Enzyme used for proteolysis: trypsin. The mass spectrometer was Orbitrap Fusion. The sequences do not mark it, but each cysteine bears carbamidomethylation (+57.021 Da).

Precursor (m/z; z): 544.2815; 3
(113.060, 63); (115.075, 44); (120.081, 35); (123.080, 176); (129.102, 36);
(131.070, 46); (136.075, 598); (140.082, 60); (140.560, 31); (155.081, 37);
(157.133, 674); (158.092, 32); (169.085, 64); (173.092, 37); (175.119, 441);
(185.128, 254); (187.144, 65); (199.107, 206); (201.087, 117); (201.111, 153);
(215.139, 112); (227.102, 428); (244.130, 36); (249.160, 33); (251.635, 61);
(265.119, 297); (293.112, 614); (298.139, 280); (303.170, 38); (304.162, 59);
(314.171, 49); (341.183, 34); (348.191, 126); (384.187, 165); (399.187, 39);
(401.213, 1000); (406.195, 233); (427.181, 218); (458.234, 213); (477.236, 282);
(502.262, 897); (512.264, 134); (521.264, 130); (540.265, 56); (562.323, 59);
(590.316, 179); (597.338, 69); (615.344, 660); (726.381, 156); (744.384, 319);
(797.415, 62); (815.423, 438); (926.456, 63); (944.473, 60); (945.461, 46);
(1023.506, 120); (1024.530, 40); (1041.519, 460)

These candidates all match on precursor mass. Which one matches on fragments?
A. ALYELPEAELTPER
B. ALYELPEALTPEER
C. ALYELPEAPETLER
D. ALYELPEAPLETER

A = ALYELPEAELTPER. Matched b and y ions per candidate: 16 for A, 11 for B, 11 for C and 11 for D.

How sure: firm
Ion assignments:
136.075	Y immonium
157.133	a2
158.092	y1-NH3
173.092	internal EA-CO
175.119	y1
185.128	b2
187.144	internal LT-CO
199.107	internal TP
201.087	internal EA
201.111	y3 2+
215.139	internal LT
227.102	internal PE
251.635	y4 2+
265.119	internal YE-CO
293.112	internal YE
298.139	internal PEA
304.162	y2
314.171	internal AEL
348.191	b3
384.187	y3-NH3
401.213	y3
406.195	internal LYE
427.181	internal PEAE
477.236	b4
502.262	y4
512.264	y9-H2O 2+
521.264	y9 2+
540.265	internal PEAEL
562.323	a5
590.316	b5
597.338	y5-H2O
615.344	y5
726.381	y6-H2O
744.384	y6
797.415	y7-H2O
815.423	y7
926.456	y8-H2O
944.473	y8
1023.506	y9-H2O
1041.519	y9